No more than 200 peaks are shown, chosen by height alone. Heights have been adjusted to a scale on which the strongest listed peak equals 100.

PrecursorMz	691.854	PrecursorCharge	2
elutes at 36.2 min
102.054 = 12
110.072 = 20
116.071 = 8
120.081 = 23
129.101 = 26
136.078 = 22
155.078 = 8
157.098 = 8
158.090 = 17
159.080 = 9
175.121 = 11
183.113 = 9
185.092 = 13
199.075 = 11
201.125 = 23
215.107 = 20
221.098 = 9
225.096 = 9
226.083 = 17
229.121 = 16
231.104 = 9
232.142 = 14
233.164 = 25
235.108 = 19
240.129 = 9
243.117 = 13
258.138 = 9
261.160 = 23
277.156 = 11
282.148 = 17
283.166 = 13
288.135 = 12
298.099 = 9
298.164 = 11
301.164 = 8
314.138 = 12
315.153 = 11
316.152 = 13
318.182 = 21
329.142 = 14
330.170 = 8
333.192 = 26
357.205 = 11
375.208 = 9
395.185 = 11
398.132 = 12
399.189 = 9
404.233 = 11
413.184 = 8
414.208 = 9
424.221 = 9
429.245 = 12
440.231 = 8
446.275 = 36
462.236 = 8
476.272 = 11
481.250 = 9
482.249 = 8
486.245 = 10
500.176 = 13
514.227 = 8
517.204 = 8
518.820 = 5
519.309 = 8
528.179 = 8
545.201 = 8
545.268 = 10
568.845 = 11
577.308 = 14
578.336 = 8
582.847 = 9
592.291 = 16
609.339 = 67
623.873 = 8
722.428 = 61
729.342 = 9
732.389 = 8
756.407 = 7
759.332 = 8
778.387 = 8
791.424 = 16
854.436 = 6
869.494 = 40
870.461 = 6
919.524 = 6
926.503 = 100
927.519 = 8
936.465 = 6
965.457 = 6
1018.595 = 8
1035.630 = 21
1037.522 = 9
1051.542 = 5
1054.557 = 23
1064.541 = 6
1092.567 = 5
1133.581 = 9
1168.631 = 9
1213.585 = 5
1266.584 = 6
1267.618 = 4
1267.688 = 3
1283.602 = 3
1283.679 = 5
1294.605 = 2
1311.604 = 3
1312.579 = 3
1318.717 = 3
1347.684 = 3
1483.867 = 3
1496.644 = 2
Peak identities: immonium F (120.081) | immonium Y (136.078) | y(1)-NH3 (158.090) | y(1) (175.121) | b(2) (215.107) | y(2) (232.142) | int GFL (318.182) | b(3) (329.142) | y(3) (333.192) | y(4)-NH3 (429.245) | y(4) (446.275) | int GFLY (481.250) | b(5) (514.227) | y(5) (609.339) | y(6) (722.428) | y(7) (869.494) | y(8) (926.503) | y(9)-NH3 (1037.522) | y(9) (1054.557) | b(10)-H2O (1133.581) | y(10) (1168.631)
Hits:
1. VDNQGFLYITGR	almost certain, 99%
Calculated mass: 1381.6990 Da
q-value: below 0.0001
Species: Oryctolagus cuniculus
Measured neutral mass: 1381.693 Da
Order taken from the database: V1-D2

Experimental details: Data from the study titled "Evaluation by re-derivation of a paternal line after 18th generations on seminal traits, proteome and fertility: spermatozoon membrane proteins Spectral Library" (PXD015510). Species of origin: Oryctolagus cuniculus cuniculus. Experimental condition: strain: paternal line R; material: spermatozoa. The protease used was trypsin. The experiment used TripleTOF 5600 as its mass spectrometer.